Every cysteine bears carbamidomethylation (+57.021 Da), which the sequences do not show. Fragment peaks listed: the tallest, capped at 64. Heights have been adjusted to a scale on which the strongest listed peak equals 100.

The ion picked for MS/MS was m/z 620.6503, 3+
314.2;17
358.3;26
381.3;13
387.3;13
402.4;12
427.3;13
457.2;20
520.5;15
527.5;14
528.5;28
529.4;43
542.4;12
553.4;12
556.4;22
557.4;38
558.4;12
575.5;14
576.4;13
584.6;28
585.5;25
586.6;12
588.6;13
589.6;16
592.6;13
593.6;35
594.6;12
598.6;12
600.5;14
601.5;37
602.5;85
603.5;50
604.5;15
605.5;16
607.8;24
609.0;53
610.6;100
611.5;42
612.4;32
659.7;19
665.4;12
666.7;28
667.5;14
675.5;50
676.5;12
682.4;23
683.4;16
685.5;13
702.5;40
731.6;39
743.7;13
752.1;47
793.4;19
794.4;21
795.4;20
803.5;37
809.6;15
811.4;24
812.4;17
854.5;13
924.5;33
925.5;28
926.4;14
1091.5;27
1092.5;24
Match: EIGVE[Methyl]TGGSNVQFAVNPK
Assignment confidence: high, 85%
Other candidates: none close
Molecular formula: C81H130N22O28
Theoretical neutral mass: 1858.9425 Da
Matched intensity: 29%
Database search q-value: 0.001
Observed mass: 1858.929 Da
Order taken from the database: E1-V4, T6-V11, N16-K18
Annotated peaks:
* 358.3 = y3
* 381.3 = b4-H2O
* 402.4 = y7^2
* 457.2 = y4
* 520.5 = b11-H2O^2
* 528.5 = y5
* 529.4 = b11^2
* 542.4 = b5
* 593.6 = b12^2
* 675.5 = y6
* 676.5 = y6 iso1
* 682.4 = b7-H2O
* 702.5 = b14^2
* 731.6 = y14^2
* 752.1 = b15^2
* 803.5 = y7

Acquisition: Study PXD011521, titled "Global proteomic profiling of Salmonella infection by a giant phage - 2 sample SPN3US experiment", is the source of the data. Proteins were proteolysed with trypsin. The peptides were measured on LTQ Orbitrap Velos. Fragment m/z values are accurate only to about 0.5.